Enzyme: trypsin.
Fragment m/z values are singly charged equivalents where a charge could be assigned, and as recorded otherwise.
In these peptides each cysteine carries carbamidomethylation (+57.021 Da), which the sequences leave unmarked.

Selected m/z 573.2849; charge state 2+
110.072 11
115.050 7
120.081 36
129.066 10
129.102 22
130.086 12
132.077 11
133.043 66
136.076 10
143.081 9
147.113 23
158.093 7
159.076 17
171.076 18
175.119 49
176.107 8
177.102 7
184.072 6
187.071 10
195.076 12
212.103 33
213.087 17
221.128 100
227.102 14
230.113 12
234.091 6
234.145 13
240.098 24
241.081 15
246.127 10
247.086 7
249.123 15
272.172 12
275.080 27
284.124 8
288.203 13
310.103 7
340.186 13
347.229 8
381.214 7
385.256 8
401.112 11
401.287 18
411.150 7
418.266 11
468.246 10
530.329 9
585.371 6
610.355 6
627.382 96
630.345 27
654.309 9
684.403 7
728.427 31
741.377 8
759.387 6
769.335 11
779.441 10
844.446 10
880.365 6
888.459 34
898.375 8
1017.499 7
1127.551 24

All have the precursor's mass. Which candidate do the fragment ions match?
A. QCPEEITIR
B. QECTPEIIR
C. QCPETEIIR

Option B, QECTPEIIR.

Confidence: 0.99
Peak identities:
175.12 y1
288.20 y2
401.29 y3
530.33 y4
627.38 y5
728.43 y6
888.46 y7
1017.50 y8
158.09 y1-NH3
610.36 y5-NH3
240.10 b2-H2O
241.08 b2-NH3
401.11 b3-NH3
230.11 a2
340.19 PEI internal
133.04 imm C(cam)